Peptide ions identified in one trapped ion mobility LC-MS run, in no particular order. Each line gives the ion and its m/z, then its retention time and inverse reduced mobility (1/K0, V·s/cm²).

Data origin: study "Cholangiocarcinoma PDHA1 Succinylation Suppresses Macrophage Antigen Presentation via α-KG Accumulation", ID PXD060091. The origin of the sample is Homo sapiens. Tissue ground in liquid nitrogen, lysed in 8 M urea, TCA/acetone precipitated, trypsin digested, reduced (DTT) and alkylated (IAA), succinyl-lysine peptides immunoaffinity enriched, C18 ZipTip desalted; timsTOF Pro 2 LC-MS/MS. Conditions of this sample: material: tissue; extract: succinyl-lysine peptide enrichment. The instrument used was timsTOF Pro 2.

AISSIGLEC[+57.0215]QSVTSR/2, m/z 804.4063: 26.4 min, 1/K0 1.032
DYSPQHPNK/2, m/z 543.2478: 5.5 min, 1/K0 0.850
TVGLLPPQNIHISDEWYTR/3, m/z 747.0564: 45.9 min, 1/K0 0.914
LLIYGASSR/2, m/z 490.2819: 23.7 min, 1/K0 0.850
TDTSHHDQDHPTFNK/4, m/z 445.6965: 5.5 min, 1/K0 0.781
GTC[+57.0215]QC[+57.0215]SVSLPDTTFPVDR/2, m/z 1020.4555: 37.1 min, 1/K0 1.168
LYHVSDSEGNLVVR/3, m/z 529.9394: 23.1 min, 1/K0 0.801
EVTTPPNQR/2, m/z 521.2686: 6.0 min, 1/K0 0.814
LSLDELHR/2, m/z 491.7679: 21.2 min, 1/K0 0.841
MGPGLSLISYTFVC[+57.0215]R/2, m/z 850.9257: 53.9 min, 1/K0 1.105
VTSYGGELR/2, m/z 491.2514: 11.9 min, 1/K0 0.829
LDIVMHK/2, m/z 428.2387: 15.8 min, 1/K0 0.784
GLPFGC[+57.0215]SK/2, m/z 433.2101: 20.7 min, 1/K0 0.769
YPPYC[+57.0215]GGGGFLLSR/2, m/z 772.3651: 39.0 min, 1/K0 1.013
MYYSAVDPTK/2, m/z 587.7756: 19.7 min, 1/K0 0.881
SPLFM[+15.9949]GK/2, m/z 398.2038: 14.3 min, 1/K0 0.755
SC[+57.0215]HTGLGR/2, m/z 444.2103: 4.5 min, 1/K0 0.793
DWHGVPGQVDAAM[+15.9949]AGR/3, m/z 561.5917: 21.9 min, 1/K0 0.789
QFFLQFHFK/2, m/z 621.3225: 44.8 min, 1/K0 0.937
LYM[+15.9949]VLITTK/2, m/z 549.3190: 30.9 min, 1/K0 0.890
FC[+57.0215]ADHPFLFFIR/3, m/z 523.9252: 52.1 min, 1/K0 0.864
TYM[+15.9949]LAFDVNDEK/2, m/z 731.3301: 33.1 min, 1/K0 1.000
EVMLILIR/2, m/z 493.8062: 47.5 min, 1/K0 0.850
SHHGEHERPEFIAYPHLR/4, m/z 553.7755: 16.5 min, 1/K0 0.861
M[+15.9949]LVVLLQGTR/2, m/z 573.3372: 34.8 min, 1/K0 0.886
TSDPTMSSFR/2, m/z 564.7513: 16.5 min, 1/K0 0.853
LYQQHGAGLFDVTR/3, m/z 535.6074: 27.3 min, 1/K0 0.792
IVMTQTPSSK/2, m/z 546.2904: 10.5 min, 1/K0 0.849
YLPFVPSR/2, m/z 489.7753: 35.7 min, 1/K0 0.843
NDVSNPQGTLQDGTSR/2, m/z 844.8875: 12.1 min, 1/K0 1.043
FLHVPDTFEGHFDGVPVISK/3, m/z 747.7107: 44.9 min, 1/K0 0.906
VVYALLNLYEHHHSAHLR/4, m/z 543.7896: 29.2 min, 1/K0 0.822
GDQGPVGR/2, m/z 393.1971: 5.5 min, 1/K0 0.729
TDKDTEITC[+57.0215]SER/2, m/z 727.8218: 6.0 min, 1/K0 0.982
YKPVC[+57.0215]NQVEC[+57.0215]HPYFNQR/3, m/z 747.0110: 16.1 min, 1/K0 0.989
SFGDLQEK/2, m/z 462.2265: 14.5 min, 1/K0 0.798
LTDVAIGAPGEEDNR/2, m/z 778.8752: 22.9 min, 1/K0 1.002
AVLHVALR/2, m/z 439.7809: 18.4 min, 1/K0 0.814
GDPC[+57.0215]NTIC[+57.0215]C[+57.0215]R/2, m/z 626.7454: 9.0 min, 1/K0 0.897